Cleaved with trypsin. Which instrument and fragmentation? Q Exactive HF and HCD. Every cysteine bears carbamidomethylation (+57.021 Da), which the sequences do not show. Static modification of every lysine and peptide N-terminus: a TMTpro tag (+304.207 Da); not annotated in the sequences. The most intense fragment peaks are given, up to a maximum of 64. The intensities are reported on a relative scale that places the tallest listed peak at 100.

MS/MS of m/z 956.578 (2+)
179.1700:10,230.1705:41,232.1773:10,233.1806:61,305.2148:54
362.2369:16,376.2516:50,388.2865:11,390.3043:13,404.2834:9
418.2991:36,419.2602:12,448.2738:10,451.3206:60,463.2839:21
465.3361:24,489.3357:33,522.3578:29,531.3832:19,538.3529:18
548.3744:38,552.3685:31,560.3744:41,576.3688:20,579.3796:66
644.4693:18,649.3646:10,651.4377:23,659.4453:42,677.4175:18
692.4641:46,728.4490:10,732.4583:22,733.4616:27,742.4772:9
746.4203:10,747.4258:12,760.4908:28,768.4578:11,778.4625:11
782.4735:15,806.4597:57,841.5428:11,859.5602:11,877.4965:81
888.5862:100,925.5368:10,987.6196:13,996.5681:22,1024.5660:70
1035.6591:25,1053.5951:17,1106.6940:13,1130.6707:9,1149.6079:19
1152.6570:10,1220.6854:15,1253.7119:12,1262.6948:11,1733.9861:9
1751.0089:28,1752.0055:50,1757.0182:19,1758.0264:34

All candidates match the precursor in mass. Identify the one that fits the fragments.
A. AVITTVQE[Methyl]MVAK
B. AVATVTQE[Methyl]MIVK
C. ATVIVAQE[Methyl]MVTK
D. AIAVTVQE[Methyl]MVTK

The answer is D. Matched fragment ions of the b and y series: 3 for A, 2 for B, 11 for C and 16 for D.

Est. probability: 90%
Fragment annotation: 305.2148 = intact tag | 376.2516 = b1 | 451.3206 = y1 | 489.3357 = b2 | 552.3685 = y2 | 560.3744 = b3 | 651.4377 = y3 | 659.4453 = b4 | 742.4772 = b5-18 | 760.4908 = b5 | 782.4735 = y4 | 841.5428 = b6-18 | 859.5602 = b6 | 925.5368 = y5 | 987.6196 = b7 | 1053.5951 = y6 | 1130.6707 = b8 | 1152.6570 = y7 | 1253.7119 = y8